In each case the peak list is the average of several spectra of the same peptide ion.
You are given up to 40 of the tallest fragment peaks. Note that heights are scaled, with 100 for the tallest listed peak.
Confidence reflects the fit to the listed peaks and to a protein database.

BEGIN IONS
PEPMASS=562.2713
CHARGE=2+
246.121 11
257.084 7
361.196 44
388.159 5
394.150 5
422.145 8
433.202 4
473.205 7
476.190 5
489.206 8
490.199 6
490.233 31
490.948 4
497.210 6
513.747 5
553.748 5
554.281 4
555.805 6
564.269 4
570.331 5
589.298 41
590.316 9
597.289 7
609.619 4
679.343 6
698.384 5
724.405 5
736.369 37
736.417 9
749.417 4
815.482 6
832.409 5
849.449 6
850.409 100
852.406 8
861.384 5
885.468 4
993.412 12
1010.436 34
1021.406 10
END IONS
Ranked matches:
* LC[+57.0215]NFVEWR (prob. 99%)
Formula: C51H74N14O13S | Share of listed intensity explained: 68% | Bonds covered: 6 of 7 | Order taken from the database: W7-R8
Marked peaks: 246.121 is a2, 361.196 is y2, 388.159 is b3, 422.145 is int(C[+57.0215]NF), 473.205 is y3-NH3, 490.233 is y3, 497.210 is y7-NH3++, 553.748 is prec-NH3++, 589.298 is y4, 736.369 is y5, 850.409 is y6, 993.412 is y7-NH3, 1010.436 is y7

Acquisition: Sample source (organism): Zea mays. Spectra were acquired by CID fragmentation.